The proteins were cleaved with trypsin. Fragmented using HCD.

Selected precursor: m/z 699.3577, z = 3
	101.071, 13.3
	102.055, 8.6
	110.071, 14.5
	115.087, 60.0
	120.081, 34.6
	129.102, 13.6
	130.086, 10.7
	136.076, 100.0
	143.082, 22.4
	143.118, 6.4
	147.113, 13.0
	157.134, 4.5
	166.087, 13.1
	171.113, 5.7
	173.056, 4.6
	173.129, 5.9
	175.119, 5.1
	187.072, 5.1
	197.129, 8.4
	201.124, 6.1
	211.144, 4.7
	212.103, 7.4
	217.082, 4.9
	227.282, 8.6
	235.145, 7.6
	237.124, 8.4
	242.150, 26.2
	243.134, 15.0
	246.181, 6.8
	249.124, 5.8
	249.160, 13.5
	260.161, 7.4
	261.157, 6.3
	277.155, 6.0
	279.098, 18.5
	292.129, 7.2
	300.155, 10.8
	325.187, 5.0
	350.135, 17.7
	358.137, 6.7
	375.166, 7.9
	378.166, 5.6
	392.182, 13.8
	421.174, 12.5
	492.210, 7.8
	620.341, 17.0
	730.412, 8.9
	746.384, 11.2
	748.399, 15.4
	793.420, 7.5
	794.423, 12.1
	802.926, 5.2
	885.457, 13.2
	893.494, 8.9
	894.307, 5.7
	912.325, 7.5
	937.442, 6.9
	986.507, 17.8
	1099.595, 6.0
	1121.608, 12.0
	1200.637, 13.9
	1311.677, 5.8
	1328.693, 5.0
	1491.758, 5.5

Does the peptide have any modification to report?
The answer is yes: carbamylation on the N-terminus.

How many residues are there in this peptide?
18 residues.

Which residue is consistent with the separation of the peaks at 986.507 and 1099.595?
A residue mass of 113.084, that of leucine or isoleucine (L/I), matches the observed gap of 113.088.

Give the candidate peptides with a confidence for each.
* (+43.01)-VYDALYQTITHGAPNYVK (prob. 85%)

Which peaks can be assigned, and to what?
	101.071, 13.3 [imm(Q)]
	102.055, 8.6 [?]
	110.071, 14.5 [imm(H)]
	115.087, 60.0 [a1]
	120.081, 34.6 [?]
	129.102, 13.6 [y1-H2O]
	130.086, 10.7 [y1-NH3]
	136.076, 100.0 [imm(Y)]
	143.082, 22.4 [b1]
	143.118, 6.4 [?]
	147.113, 13.0 [y1]
	157.134, 4.5 [?]
	166.087, 13.1 [?]
	171.113, 5.7 [?]
	173.056, 4.6 [?]
	173.129, 5.9 [?]
	175.119, 5.1 [?]
	187.072, 5.1 [DA internal]
	197.129, 8.4 [?]
	201.124, 6.1 [?]
	211.144, 4.7 [?]
	212.103, 7.4 [PN internal]
	217.082, 4.9 [?]
	227.282, 8.6 [?]
	235.145, 7.6 [?]
	237.124, 8.4 [?]
	242.150, 26.2 [?]
	243.134, 15.0 [?]
	246.181, 6.8 [y2]
	249.124, 5.8 [?]
	249.160, 13.5 [LY-CO internal]
	260.161, 7.4 [?]
	261.157, 6.3 [?]
	277.155, 6.0 [LY internal]
	279.098, 18.5 [YD internal]
	292.129, 7.2 [YQ internal]
	300.155, 10.8 [DAL internal]
	325.187, 5.0 [?]
	350.135, 17.7 [YDA internal]
	358.137, 6.7 [?]
	375.166, 7.9 [PNY internal]
	378.166, 5.6 [?]
	392.182, 13.8 [?]
	421.174, 12.5 [b3]
	492.210, 7.8 [b4]
	620.341, 17.0 [y5]
	730.412, 8.9 [?]
	746.384, 11.2 [y13++]
	748.399, 15.4 [y7]
	793.420, 7.5 [?]
	794.423, 12.1 [?]
	802.926, 5.2 [y14++]
	885.457, 13.2 [y8]
	893.494, 8.9 [?]
	894.307, 5.7 [?]
	912.325, 7.5 [?]
	937.442, 6.9 [?]
	986.507, 17.8 [y9]
	1099.595, 6.0 [y10]
	1121.608, 12.0 [?]
	1200.637, 13.9 [y11]
	1311.677, 5.8 [y12-NH3]
	1328.693, 5.0 [y12]
	1491.758, 5.5 [y13]